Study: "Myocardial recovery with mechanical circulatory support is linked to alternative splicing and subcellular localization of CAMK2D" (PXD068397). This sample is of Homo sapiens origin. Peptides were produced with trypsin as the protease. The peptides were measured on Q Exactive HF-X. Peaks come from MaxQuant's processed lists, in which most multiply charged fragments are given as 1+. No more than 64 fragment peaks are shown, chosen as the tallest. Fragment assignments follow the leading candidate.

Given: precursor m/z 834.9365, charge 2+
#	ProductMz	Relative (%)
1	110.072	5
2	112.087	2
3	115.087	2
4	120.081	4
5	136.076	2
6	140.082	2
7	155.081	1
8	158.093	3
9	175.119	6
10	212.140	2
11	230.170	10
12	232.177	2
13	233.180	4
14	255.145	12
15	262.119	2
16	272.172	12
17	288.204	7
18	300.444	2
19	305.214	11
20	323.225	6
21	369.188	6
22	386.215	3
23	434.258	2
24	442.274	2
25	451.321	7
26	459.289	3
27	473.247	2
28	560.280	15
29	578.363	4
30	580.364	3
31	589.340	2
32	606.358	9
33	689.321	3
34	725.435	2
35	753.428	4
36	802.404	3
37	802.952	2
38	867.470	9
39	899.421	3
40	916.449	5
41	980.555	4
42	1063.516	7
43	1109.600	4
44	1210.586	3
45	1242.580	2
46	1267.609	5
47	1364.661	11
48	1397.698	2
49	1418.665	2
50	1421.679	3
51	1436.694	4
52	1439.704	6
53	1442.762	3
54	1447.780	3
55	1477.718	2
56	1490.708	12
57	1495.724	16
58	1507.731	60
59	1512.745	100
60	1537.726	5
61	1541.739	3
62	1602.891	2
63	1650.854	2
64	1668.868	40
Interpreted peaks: 175.119 -> y1 +R, 272.172 -> y2 +P, 386.215 -> y3 +N, 473.247 -> y4 +S, 560.280 -> y5 +S, 689.321 -> y6 +E, 802.404 -> y7 +L, 916.449 -> y8 +N, 1063.516 -> y9 +F, 1210.586 -> y10 +F, 1267.609 -> y11 +G, 459.289 -> b2 +(+304.21)-PG, 606.358 -> b3 +F, 753.428 -> b4 +F, 867.470 -> b5 +N, 980.555 -> b6 +L, 1109.600 -> b7 +E, 1397.698 -> b10 +SSN, 158.093 -> y1-17, 255.145 -> y2-17, 369.188 -> y3-17, 899.421 -> y8-17, 1477.718 -> b11-17, 578.363 -> a3, 725.435 -> a4, 1668.868 -> p, 112.087 -> imm R-17, 120.081 -> imm F, 305.214 -> whole tag
What it could be: {"(+304.21)-PGFFNLESSNPR": "99%"}
Modified residues: a TMTpro tag on the N-terminus
Molecular formula: C69[13C]7H114N18[15N]2O22
Theoretical neutral mass: 1667.8592 Da
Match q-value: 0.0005
Source protein: Laminin subunit gamma-1 (LAMC1, P11047)
Protein positions: 479-490
Species: Homo sapiens
Measured neutral mass: 1667.858 Da
Residues the ladder does not order: none